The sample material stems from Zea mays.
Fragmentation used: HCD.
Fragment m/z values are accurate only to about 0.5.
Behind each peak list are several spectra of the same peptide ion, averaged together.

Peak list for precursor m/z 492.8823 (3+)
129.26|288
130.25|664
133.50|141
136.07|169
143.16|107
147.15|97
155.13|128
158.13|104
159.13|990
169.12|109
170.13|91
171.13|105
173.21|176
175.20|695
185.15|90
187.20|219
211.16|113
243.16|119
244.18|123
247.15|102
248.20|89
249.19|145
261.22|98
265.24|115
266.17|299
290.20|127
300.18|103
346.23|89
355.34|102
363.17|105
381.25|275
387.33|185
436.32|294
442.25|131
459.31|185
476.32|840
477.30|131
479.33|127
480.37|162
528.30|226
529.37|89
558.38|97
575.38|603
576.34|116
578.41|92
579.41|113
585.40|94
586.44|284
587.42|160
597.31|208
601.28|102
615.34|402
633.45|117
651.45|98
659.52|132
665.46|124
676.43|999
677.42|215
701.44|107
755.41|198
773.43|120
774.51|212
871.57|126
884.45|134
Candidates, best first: {"HQDM(ox)SWTVWDR": "firm, 99%"}
Residues the ladder does not order: H1-Q2
Ion assignments:
158.13,y1-17
159.13,W immonium
175.20,y1
249.19,b2-17
266.17,b2
290.20,y2
381.25,b3
459.31,y3-17
476.32,y3
477.30,y3 M+1
528.30,b4
529.37,b4 M+1
558.38,y4-17
575.38,y4
576.34,y4 M+1
597.31,b5-18 or y9-18(2+)
615.34,b5
676.43,y5
677.42,y5 M+1
884.45,b7-18